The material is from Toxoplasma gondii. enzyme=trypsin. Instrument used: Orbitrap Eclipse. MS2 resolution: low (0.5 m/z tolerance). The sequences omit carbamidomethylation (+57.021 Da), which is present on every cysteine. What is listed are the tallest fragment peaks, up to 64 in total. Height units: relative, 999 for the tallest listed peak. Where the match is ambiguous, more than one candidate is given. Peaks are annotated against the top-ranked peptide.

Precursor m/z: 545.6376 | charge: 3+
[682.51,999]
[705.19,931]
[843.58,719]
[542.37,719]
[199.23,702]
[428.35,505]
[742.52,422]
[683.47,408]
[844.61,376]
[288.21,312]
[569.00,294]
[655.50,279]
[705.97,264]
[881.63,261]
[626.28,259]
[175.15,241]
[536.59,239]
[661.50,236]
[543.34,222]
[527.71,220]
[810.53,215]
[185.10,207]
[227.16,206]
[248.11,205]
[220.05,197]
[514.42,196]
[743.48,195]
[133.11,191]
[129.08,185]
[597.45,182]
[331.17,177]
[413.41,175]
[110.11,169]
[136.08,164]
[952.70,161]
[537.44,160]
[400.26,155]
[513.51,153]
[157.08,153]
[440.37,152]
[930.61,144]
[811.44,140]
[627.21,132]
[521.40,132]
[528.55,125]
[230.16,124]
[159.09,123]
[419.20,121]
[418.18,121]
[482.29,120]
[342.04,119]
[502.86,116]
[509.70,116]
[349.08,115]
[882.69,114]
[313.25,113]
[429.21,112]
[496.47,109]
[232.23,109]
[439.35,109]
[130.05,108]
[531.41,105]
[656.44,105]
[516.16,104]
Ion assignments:
- y3 +RPK, 400.26
- y4 +N, 514.42
- y6 +PA, 682.51
- y7 +Q, 810.53
- y8 +A, 881.63
- y9 +A, 952.70
- y11 2+ +PS, 569.00
- y12 2+ +G, 597.45
- y14 2+ +AG, 661.50
- y15 2+ +S, 705.19
- b10 2+, 413.41
- a2, 199.23
- y7 isotope, 811.44
- y8 isotope, 882.69
Call: LLSAGGPSAAQPANRPK
Probability: 99%
Also possible: none in contention
Molecular formula: C70H119N23O22
Calculated mass: 1633.8900 Da
Bond coverage: 10 of 16
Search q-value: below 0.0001
From protein: ferredoxin--NADP(+) reductase (TGME49_298990, A0A125YWS6)
Protein positions: 363-379
Observed mass: 1633.891 Da
Stretches of unproven order: A4-G5, P7-S8, P12-A13, R15-K17